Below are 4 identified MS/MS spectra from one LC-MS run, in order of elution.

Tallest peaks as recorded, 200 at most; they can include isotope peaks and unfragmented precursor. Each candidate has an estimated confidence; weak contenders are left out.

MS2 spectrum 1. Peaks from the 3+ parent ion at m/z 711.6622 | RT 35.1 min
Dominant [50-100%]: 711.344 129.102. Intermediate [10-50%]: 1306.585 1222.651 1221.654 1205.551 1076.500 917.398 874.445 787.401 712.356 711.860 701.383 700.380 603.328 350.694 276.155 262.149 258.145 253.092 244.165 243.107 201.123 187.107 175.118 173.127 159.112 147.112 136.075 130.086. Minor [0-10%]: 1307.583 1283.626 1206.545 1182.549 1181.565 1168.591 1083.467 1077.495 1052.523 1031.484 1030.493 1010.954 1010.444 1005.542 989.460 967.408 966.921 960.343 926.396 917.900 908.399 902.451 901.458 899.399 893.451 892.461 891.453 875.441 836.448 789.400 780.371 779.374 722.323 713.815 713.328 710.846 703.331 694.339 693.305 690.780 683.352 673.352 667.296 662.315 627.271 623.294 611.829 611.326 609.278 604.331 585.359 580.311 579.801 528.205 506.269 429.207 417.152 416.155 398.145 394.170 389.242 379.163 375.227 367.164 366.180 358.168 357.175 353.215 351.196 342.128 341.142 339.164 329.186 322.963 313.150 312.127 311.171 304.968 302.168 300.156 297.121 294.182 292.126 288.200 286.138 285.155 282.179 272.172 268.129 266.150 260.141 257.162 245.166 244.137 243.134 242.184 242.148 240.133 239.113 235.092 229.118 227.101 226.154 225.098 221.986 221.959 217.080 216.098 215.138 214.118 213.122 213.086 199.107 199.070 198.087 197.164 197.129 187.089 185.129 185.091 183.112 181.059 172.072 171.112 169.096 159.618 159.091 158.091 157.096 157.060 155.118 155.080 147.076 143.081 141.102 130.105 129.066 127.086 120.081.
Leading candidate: LSVSESSHTESDSSPPMTVR [99%]
Monoisotopic mass: 2131.9692 Da
Bonds covered: 14 of 19
Stretches of unproven order: S4-S7, M17-V19
Ions assigned:
158.091,y1-NH3
173.127,a2
175.118,y1
183.112,b2-H2O
201.123,b2
257.162,y2-NH3
282.179,b3-H2O
302.168,y5++
312.127,int. SSH
350.694,y6++
351.196,y6++ 13C
429.207,y8-NH3++
506.269,y4
603.328,y5
604.331,y5 13C
683.352,y6-NH3
700.380,y6
701.383,y6 13C
713.328,y13-H2O++
713.815,y13-NH3++
722.323,y13++
787.401,y7
874.445,y8
875.441,y8 13C
908.399,y17-H2O++
917.398,y17++
917.900,y17++ 13C
966.921,y18++
989.460,y9
1010.444,y19++
1010.954,y19++ 13C
1076.500,y10
1077.495,y10 13C
1205.551,y11
1206.545,y11 13C
1306.585,y12
1307.583,y12 13C

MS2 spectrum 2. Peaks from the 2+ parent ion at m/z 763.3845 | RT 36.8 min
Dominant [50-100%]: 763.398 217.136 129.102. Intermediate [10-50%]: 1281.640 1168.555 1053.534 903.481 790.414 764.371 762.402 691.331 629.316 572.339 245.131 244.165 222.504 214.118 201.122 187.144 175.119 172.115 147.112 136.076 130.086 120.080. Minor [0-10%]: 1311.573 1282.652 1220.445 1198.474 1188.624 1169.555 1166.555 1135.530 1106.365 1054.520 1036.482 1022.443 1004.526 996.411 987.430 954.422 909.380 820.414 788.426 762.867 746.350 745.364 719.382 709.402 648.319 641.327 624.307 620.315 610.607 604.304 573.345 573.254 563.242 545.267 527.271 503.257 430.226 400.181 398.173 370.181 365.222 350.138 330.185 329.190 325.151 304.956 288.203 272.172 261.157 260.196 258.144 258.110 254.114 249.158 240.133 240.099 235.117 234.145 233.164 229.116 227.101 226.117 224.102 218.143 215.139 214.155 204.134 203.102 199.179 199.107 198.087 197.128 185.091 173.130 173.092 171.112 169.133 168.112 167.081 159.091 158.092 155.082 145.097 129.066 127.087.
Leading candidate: MLLDSEQHPSQLK [99%]
Monoisotopic mass: 1524.7606 Da
Bonds covered: 7 of 12
Stretches of unproven order: M1-L2, S5-Q7, P9-Q11
Ions assigned:
129.102,y1-H2O
130.086,y1-NH3
147.112,y1
217.136,a2
245.131,b2
260.196,y2
527.271,y9++
572.339,y5
573.345,y5 13C
641.327,y11++
709.402,y6
820.414,y7-NH3
954.422,b8
1053.534,y9
1168.555,y10
1169.555,y10 13C
1281.640,y11
1282.652,y11 13C

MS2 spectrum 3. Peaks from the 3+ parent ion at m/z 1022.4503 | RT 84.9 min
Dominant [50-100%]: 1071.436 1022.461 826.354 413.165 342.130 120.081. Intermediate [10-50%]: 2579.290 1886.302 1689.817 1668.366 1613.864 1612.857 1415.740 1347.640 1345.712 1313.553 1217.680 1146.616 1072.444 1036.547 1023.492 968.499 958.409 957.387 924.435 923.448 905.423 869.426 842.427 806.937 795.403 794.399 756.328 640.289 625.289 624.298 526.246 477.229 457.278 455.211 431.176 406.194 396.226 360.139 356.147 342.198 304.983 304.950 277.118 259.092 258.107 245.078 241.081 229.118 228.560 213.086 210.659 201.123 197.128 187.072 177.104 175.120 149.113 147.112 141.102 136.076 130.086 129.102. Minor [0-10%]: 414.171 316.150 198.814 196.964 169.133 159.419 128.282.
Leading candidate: LDLLNSGEGFSDVFEEEINMGEYAGSDK [90%]
Monoisotopic mass: 3064.3495 Da
Bonds covered: 12 of 27
Stretches of unproven order: L1-D2, L4-E8, G9-V13, F14-E16, E17-I18, G21-E22, G25-D27
Ions assigned:
120.081,Imm-F
129.102,y1-H2O
130.086,y1-NH3
136.076,Imm-Y
147.112,y1
201.123,a2
229.118,b2
342.198,b3
406.194,y4
477.229,y5
640.289,y6
826.354,y8
842.427,b8
957.387,y9
958.409,y17-NH3++
1071.436,y10
1072.444,y10 13C
1313.553,y12
1347.640,b13

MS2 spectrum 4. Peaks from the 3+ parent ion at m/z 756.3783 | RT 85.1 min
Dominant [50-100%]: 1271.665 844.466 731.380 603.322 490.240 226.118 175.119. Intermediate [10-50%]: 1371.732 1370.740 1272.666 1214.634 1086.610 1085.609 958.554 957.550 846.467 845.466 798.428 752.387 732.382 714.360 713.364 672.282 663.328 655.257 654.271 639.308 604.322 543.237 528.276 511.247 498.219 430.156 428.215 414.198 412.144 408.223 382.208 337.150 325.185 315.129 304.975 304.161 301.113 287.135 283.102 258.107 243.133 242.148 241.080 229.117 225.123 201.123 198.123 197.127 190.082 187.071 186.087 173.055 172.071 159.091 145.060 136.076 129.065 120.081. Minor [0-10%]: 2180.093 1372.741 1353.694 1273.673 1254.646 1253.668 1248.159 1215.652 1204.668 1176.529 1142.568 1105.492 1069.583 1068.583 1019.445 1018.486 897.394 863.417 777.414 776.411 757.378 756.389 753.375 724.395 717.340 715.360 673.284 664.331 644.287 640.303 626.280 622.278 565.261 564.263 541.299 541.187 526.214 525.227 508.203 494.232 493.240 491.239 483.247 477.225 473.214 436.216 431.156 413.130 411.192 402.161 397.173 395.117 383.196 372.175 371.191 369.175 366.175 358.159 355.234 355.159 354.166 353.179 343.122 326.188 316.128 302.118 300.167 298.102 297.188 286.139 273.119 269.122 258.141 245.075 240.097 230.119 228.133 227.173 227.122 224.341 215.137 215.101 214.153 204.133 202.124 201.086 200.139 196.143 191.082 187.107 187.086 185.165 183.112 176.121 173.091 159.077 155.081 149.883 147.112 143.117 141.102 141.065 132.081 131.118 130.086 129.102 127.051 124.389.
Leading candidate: DGQELEPQVGEQLLQLWER [99%]
Monoisotopic mass: 2266.1230 Da
Bonds covered: 15 of 18
Stretches of unproven order: D1-G2, P7-Q8, G10-E11
Ions assigned:
145.060,a2
159.077,int. GE-CO
159.091,Imm-W
173.055,b2
175.119,y1
176.121,y1 13C
186.087,int. GQ
187.071,int. GE
198.123,int. PQ-CO
200.139,int. QV-CO
214.153,int. QL-CO
215.137,int. EL-CO
225.123,int. EL-H2O
226.118,int. PQ
227.122,int. PQ 13C
227.173,int. LL
228.133,int. QV
240.097,int. QE-H2O
242.148,int. QL
243.133,int. EL
258.107,int. QE
273.119,a3
283.102,b3-H2O
286.139,int. VGE
287.135,y2-NH3
300.167,int. LW
301.113,b3
302.118,b3 13C
304.161,y2
315.129,int. GQE
316.128,int. WE
325.185,int. PQV
326.188,int. PQV 13C
337.150,int. EPQ-H2O
353.179,int. QEL-H2O
354.166,int. ELE-H2O
355.159,int. EPQ
355.234,int. QLL
371.191,int. QEL
372.175,int. ELE
382.208,int. PQVG
402.161,a4
412.144,b4-H2O
413.130,b4-NH3
414.198,int. QVGE
428.215,int. GQEL
430.156,b4
431.156,b4 13C
473.214,y3-NH3
490.240,y3
491.239,y3 13C
511.247,int. PQVGE
525.227,b5-H2O
526.214,b5-NH3
543.237,b5
603.322,y4
604.322,y4 13C
639.308,int. PQVGEQ
644.287,a6
654.271,b6-H2O
655.257,b6-NH3
672.282,b6
673.284,b6 13C
713.364,y5-H2O
714.360,y5-NH3
715.360,y5-NH3 13C
731.380,y5
732.382,y5 13C
798.428,y13++
844.466,y6
845.466,y6 13C
846.467,y6 13C2
897.394,b8
957.550,y7
958.554,y7 13C
1068.583,y8-NH3
1069.583,y8-NH3 13C
1085.609,y8
1086.610,y8 13C
1253.668,y10-H2O
1254.646,y10-NH3
1271.665,y10
1272.666,y10 13C
1273.673,y10 13C2
1370.740,y11
1371.732,y11 13C
1372.741,y11 13C2

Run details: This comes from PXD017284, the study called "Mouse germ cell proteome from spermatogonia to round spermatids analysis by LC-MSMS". Source organism: Mus musculus. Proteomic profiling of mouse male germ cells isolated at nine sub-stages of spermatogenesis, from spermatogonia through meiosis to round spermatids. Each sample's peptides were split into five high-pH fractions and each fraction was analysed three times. Experimental condition: material: male germ cells; fraction: fraction 1. For digestion, trypsin was used. Acquisition details: instrument Q Exactive HF, fragmentation HCD.